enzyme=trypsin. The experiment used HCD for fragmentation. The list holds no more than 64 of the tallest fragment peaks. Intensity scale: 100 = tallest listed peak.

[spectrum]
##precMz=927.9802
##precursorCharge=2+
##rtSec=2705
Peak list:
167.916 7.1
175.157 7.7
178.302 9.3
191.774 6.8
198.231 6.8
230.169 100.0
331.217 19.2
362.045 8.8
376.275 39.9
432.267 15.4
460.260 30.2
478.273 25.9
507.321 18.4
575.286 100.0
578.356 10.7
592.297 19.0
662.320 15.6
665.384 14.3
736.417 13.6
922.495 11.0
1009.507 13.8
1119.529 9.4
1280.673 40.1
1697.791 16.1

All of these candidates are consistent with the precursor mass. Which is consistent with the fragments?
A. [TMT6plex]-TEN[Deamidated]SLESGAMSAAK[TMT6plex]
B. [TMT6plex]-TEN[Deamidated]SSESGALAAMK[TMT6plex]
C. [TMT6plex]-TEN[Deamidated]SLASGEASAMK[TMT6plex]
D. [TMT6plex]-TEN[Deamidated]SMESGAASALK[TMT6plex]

Choose C, [TMT6plex]-TEN[Deamidated]SLASGEASAMK[TMT6plex].

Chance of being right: 99%
Labelled peaks:
- 376.28: y1
- 507.32: y2
- 578.36: y3
- 665.38: y4
- 736.42: y5
- 922.50: y7
- 1009.51: y8
- 1280.67: y11
- 331.22: b1
- 460.26: b2
- 575.29: b3
- 662.32: b4
- 1119.53: b9
- 432.27: a2
- 230.17: whole tag